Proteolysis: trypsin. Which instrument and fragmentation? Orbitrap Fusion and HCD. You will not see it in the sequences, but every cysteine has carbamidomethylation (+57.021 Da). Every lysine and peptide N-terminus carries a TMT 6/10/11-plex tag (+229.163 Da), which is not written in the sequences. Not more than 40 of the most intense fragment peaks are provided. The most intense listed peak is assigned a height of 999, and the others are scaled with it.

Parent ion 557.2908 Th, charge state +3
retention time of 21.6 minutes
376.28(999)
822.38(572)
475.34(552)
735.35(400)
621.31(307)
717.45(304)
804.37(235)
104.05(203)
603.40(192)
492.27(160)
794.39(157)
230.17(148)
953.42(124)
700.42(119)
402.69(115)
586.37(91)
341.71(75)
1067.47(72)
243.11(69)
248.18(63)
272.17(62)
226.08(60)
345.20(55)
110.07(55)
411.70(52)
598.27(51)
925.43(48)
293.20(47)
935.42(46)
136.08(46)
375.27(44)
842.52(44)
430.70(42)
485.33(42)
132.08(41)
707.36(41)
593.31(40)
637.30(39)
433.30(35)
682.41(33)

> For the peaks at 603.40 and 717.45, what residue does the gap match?
Observed 114.05, residue mass 114.04, matched to asparagine (N).

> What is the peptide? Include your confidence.
DFENSMNQVK (99%)

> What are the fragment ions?
imm. M at 104.05, tag ion at 230.17, internal-NQ at 243.11, b1 at 345.20, y1 at 376.28, y2 at 475.34, b2 at 492.27, y3-NH3 at 586.37, a3 at 593.31, y3 at 603.40, b3 at 621.31, y4-NH3 at 700.42, a4 at 707.36, y4 at 717.45, b4 at 735.35, a5 at 794.39, b5-H2O at 804.37, b5 at 822.38, a6 at 925.43, b6-H2O at 935.42, b6 at 953.42, b7 at 1067.47

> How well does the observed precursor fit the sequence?
That is an error of -2.5 ppm, since the calculated m/z is 557.2922.

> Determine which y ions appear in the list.
y1, y2, y3 and y4.